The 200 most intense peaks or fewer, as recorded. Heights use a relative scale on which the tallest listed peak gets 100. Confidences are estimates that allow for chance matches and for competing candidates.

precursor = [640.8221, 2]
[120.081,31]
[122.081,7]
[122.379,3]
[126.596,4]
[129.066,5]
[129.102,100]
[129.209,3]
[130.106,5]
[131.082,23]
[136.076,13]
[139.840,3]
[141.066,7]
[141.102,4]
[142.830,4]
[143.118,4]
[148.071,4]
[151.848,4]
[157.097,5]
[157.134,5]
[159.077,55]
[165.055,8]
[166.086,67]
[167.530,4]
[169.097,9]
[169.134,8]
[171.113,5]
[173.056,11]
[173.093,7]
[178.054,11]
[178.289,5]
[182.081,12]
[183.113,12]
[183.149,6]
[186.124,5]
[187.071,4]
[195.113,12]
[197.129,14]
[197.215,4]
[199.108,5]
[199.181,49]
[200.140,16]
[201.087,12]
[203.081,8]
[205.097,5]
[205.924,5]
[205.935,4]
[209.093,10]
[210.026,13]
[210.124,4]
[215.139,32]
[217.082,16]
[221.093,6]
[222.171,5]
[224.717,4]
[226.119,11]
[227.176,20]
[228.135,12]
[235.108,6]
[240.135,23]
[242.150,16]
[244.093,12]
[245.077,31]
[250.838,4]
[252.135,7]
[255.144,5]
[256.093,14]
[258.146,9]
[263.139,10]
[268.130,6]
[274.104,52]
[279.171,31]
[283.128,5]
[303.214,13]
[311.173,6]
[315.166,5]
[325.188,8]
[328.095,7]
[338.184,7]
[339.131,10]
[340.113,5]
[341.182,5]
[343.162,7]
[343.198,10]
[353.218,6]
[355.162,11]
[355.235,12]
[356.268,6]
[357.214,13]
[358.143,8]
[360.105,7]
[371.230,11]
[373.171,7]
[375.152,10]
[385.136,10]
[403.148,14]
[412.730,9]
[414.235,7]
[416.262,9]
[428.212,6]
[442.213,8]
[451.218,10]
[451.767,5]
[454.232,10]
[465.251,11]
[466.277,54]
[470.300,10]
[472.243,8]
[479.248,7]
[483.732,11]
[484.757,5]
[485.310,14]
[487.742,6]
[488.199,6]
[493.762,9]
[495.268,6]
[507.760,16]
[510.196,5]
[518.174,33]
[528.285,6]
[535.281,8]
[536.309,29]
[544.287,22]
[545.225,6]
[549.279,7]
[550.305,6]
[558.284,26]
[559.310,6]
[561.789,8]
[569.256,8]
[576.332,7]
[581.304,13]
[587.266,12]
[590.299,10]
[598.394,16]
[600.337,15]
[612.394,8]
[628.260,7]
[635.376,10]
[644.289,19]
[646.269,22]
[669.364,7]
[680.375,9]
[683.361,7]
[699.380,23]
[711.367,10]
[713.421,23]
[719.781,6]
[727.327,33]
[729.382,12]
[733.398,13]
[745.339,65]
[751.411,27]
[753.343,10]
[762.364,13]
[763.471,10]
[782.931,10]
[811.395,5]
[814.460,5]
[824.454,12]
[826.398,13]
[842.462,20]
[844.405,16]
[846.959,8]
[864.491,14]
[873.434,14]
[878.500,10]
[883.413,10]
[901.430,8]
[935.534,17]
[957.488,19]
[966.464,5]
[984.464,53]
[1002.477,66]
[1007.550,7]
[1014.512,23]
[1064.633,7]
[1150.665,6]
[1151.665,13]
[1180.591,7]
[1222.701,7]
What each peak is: 166.086 = y1, 1002.477 = b9, 745.339 = b7, 159.077 = b2, 984.464 = b9-H2O, 274.104 = b3, 727.327 = b7-H2O, 518.174 = b5, 279.171 = y2, 120.081 = imm. F, 536.309 = y4, 558.284 = b10^2, 131.082 = a2, 646.269 = b6, 256.093 = b3-H2O, 403.148 = b4, 873.434 = b8, 485.310 = KVKE internal, 357.214 = VKE internal, 371.230 = KEL internal, 590.299 = y10^2, 343.198 = DKV internal, 878.500 = y7, 385.136 = b4-H2O, 375.152 = a4, 635.376 = y5, 470.300 = VKEL internal, 763.471 = y6, 561.789 = y9^2, 472.243 = EDKV internal, 373.171 = b7^2, 1007.550 = y8, 628.260 = b6-H2O, 141.066 = b2-H2O, 549.279 = b10-H2O^2, 360.105 = DED internal, 356.268 = KVK internal, 428.212 = b8-H2O^2, 495.268 = y8-H2O^2, 353.218 = KEL-H2O internal, 488.199 = DEDK internal
Sequence: TGDEDKVKELF - 0.99
Mods: none
Chemical formula: C56H89N13O21
Mass error: +0.0 ppm
Explained intensity: 36%
Organism: Caenorhabditis elegans

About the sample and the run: Sample: Caenorhabditis elegans. Recorded for this sample: strain: syp-4::ha(ie29); gfp::cosa-1(meIs8); genotype: HA-tagged SYP-4, GFP-tagged COSA-1; material: meiotic nuclei from germline; time: young adult (48 hours after L1); medium: peptone-enriched nematode growth medium with E. coli OP50; treatment: bait: anti-HA antibody (SYP-4::HA); extract: anti-HA immunoprecipitation, in-gel digestion. Enzyme used for proteolysis: chymotrypsin.